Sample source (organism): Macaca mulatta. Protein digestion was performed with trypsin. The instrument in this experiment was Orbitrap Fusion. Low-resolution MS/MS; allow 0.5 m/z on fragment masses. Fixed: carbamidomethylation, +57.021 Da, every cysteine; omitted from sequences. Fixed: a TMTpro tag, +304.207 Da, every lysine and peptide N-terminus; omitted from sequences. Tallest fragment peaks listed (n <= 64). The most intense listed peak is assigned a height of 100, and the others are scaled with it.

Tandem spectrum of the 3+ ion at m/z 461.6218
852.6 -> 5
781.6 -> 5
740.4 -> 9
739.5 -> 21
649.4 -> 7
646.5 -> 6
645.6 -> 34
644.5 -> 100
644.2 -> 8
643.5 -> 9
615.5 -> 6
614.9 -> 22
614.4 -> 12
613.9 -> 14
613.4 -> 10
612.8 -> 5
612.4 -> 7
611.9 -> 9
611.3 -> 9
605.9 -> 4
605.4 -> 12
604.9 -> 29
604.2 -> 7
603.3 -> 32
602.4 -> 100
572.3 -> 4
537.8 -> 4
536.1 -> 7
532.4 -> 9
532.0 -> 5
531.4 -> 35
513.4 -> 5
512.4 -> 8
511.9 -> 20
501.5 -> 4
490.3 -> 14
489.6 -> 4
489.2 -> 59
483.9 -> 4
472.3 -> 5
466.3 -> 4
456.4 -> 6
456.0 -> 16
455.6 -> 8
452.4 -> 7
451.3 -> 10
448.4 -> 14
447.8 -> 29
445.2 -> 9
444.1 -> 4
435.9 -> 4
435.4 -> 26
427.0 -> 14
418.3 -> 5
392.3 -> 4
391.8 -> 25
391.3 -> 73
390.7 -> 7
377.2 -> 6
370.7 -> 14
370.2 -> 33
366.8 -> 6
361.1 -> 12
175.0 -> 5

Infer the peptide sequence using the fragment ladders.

From precursor m/z 461.6218 and charge 3+, the neutral mass comes to 1381.844 Da.

y series read C-terminus first; origin at water plus a proton (19.018):
y? 361.1: +342.1 = maybe R + W; order not shown
y? 489.2: +128.1 = Q
y? 602.4: +113.2 = L/I
y? 739.5: +137.1 = H
y? 852.6: +113.1 = L/I
Gap between the last y ion and the whole peptide (MH+): 530.3 = maybe E + P, or L/I + L/I, after taking off the terminal +304.21; order not shown

b ions in order from the N-terminus, measured from a proton (1.007):
b1 418.3: +417.3 = L/I with the terminal +304.21
b2 531.4: +113.1 = L/I
b3 644.5: +113.1 = L/I
b4 781.6: +137.1 = H

What the steps support is LLLHLQ[342.1 Da]; they leave the rest open. I and L are not distinguished.

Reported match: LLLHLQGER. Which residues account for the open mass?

342.1: GER, 342.165 by calculation
The whole peptide comes to 1381.837 Da, against 1381.844 measured.

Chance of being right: 99%
Fragment ions:
y5: 602.4
b3: 644.5
b4^2+: 391.3
y4: 489.2
b2: 531.4
b3 13C: 645.6
y6^2+: 370.2
y5 13C: 603.3
b5^2+: 447.8
b8^2+: 604.9
y6: 739.5
b6^2+: 511.9
precursor-18^3+: 456.0
y7^2+: 427.0
y3: 361.1
y6 13C: 740.4
b1: 418.3
y4-17: 472.3
b4: 781.6
y7: 852.6